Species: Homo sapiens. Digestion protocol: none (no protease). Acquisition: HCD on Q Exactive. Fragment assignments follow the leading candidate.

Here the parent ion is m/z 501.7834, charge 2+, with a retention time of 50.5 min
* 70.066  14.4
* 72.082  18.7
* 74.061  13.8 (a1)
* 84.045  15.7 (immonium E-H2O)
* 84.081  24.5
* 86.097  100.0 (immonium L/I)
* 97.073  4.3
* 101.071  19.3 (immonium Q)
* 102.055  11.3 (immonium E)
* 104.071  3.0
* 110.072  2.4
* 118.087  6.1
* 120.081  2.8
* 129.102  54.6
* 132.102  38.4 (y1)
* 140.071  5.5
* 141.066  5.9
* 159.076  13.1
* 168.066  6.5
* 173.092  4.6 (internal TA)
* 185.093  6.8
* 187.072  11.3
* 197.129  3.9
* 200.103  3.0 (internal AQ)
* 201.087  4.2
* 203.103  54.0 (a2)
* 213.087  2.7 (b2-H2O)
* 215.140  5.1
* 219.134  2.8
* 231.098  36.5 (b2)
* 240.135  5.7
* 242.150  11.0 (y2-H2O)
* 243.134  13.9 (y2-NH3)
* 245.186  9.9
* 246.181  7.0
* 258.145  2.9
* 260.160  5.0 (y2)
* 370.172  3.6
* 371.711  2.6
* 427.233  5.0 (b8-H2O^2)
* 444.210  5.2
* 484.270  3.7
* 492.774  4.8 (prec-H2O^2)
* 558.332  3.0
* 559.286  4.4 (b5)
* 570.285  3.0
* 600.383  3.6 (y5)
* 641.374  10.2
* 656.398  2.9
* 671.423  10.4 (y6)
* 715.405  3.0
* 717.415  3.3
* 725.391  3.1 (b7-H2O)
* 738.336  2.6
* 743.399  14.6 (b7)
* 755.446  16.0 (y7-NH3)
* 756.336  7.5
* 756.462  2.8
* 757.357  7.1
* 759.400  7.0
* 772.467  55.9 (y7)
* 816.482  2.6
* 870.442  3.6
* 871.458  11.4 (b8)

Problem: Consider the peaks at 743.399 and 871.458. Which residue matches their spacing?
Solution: The difference is 128.059, which corresponds to glutamine (Q), residue mass 128.059.

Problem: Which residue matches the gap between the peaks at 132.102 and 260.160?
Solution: The step is 128.058; glutamine (Q) has residue mass 128.059 and matches it.

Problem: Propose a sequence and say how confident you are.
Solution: TETARIAQL - 99%

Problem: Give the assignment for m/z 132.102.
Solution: m/z 132.102 is y1: the last residue (L), charge 1+.

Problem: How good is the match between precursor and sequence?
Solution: The theoretical m/z is 501.7826, which gives an error of +1.7 ppm.

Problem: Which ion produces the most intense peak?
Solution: The ion observed at m/z 86.097 is immonium L/I. It represents the immonium ion of leucine or isoleucine.

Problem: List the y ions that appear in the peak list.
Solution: y1, y2, y5, y6 and y7.